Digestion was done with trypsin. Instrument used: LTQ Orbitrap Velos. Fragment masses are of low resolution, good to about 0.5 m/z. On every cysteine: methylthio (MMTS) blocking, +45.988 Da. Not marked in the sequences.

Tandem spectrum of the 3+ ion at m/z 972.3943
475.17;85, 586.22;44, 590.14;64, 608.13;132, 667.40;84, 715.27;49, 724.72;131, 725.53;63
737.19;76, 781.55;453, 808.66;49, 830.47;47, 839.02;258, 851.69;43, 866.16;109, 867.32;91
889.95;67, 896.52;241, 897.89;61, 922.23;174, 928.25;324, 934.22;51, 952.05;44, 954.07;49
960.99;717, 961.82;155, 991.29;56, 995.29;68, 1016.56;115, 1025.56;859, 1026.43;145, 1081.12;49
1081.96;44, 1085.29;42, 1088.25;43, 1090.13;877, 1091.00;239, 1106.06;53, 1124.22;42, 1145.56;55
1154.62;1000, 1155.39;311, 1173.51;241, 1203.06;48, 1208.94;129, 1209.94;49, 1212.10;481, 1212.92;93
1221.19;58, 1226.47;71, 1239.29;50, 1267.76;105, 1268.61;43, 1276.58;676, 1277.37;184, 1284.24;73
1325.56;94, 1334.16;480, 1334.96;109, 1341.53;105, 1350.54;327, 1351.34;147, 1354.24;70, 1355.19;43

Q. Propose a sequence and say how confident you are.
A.
1. SKPSVAPTVAHEEDIDDEEEEDEDDD	0.99

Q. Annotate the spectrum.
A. y5 = 608.13, y6 = 737.19, y7 = 866.16, y8 = 995.29, y9 = 1124.22, y10 = 1239.29, y11 = 1354.24, y20++ = 1173.51, y21++ = 1208.94, y24++ = 1350.54, b14++ = 724.72, b15++ = 781.55, b16++ = 839.02, b17++ = 896.52, b18++ = 960.99, b19++ = 1025.56, b20++ = 1090.13, b21++ = 1154.62, b22++ = 1212.10, b23++ = 1276.58, b24++ = 1334.16, b25+++ = 928.25, y4-H2O = 475.17, y5-H2O = 590.14, y24-H2O++ = 1341.53, b19-H2O++ = 1016.56, b23-H2O++ = 1267.76, b7 or b13++ = 667.40, y11 M+1 = 1355.19

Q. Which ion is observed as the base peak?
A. mz=1154.62; ion=b21++; description=the first 21 residues (SKPSVAPTVAHEEDIDDEEEE), charge 2+

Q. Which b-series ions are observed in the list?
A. b14, b15, b16, b17, b18, b19, b20, b21, b22, b23, b24 and b25.

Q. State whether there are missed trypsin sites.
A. No, none.